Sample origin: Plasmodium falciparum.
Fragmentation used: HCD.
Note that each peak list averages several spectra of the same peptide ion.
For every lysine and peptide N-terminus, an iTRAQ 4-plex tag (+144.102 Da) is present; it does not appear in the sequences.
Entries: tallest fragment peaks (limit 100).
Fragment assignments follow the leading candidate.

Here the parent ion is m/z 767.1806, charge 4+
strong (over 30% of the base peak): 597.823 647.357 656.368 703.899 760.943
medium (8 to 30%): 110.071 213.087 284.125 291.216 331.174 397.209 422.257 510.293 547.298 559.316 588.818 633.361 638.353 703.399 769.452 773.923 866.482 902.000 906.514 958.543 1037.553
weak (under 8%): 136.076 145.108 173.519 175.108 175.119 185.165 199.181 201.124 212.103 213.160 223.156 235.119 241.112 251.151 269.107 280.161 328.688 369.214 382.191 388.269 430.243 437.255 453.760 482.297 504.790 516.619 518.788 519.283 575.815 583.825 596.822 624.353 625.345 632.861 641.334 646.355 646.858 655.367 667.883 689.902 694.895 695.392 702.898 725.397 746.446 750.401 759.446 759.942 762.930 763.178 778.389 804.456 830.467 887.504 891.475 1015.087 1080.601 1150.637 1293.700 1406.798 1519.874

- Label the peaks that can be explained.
  y4: 656.368
b11++: 703.899
b10++: 647.357
b9++: 597.823
y2: 422.257
internal PDA: 284.125
H immonium: 110.071
y12++: 773.923
y1: 291.216
b10-H2O++: 638.353
y3: 559.316
b9-H2O++: 588.818
y5: 769.452
internal IPDA: 397.209
y6: 906.514
b15++: 902.000
internal PD: 213.087
b16++: 958.543
y7: 1037.553
internal PDALL: 510.293
b2: 331.174
b8++: 547.298
b14++: 866.482
internal HL: 251.151
Y immonium: 136.076
internal LMH: 382.191
internal PH: 235.119
internal HL-CO: 223.156
y7++: 519.283
cleaved tag: 145.108
y10++: 667.883
b7++: 518.788
b6++: 437.255
internal MH: 269.107
b11: 1406.798
y6++: 453.760
y8: 1150.637
b12: 1519.874
y4++: 328.688
y13++: 830.467
y3++: 280.161
precursor-NH3++++: 762.930
internal PDALLM: 641.334
b3: 430.243
b17++: 1015.087
b10: 1293.700
b11-NH3++: 695.392
internal VL: 213.160
b11-H2O++: 694.895
internal TV: 201.124
precursor-NH3++++ isotope: 763.178
internal MH-CO: 241.112
y11++: 725.397
internal VL-CO: 185.165
b18++: 1080.601

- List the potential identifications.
  ADVGKNYGTVLIPDALLMHLPHMK
Est. probability: 0.99